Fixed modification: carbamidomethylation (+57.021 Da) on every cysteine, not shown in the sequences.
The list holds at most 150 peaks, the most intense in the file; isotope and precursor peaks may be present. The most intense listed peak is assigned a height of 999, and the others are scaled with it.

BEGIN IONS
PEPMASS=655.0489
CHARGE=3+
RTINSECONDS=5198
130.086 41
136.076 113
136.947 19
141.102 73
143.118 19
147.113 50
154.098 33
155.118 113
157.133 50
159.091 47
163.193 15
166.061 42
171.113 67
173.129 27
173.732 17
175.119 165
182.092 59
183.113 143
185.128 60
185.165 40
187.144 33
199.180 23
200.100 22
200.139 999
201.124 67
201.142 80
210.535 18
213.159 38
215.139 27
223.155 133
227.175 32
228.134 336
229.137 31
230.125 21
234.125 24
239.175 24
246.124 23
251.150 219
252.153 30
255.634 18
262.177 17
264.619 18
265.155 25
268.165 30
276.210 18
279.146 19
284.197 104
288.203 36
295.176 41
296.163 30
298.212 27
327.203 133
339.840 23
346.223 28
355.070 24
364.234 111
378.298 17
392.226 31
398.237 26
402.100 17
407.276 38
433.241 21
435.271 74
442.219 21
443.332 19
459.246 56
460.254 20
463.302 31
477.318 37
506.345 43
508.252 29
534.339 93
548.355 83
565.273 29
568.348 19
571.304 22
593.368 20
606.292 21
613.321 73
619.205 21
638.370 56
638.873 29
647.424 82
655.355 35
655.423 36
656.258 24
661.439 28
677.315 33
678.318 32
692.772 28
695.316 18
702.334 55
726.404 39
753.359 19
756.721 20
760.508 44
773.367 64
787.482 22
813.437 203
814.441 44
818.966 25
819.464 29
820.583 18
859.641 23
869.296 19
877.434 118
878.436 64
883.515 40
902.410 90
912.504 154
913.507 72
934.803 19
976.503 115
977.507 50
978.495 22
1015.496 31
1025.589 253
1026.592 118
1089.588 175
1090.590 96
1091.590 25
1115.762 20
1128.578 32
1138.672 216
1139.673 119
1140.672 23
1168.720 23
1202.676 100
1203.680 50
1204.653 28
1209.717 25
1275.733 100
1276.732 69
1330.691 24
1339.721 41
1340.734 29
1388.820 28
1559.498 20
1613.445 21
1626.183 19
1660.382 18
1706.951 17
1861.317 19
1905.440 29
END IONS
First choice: NLVAILHLLVSLAM[Oxidation]HFR - secure
PTMs: oxidation on M14
Formula: C91H151N25O21S
Precursor mass error: +0.6 ppm
Backbone bonds with an ion: 12 of 16
Measured neutral mass: 1962.125 Da
Stretches of unproven order: N1-L2, S11-L12, H15-F16
Fragment matches: y1 (175.119), a2 (200.139), a2 isotope (201.142), b2 (228.134), b2 isotope (229.137), y3^2 (230.125), LVA internal (284.197), AIL internal (298.212), b3 (327.203), ILH internal (364.234), b4 (398.237), AILH internal (435.271), y3-NH3 (442.219), y3 (459.246), y3 isotope (460.254), HLLV internal (463.302), ILHL internal (477.318), y4 (606.292), y5-CH4SO (613.321), y5 (677.315), y6-CH4SO (726.404), y6-NH3 (773.367), y7-CH4SO (813.437), y7-CH4SO isotope (814.441), y14^2 (818.966), y14^2 isotope (819.464), y7 (877.434), y7 isotope (878.436), y8-CH4SO (912.504), y8-CH4SO isotope (913.507), y8 (976.503), y8 isotope (977.507), y9-CH4SO (1025.589), y9-CH4SO isotope (1026.592), y9 (1089.588), y9 isotope (1090.590), y9 2nd isotope (1091.590), y10-CH4SO (1138.672), y10-CH4SO isotope (1139.673), y10-CH4SO 2nd isotope (1140.672), y10 (1202.676), y10 isotope (1203.680), y11-CH4SO (1275.733), y11-CH4SO isotope (1276.732), y11 (1339.721), y11 isotope (1340.734), y12-CH4SO (1388.820)

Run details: Source organism: Homo sapiens. Experimental condition: clinical group: histologically normal; time: fetal; material: heart; extract: SDS-PAGE gel protein fractionation; method: gel fractionation, LTQ Orbitrap Velos; fraction: 17. The protease here was trypsin. Acquired with HCD fragmentation.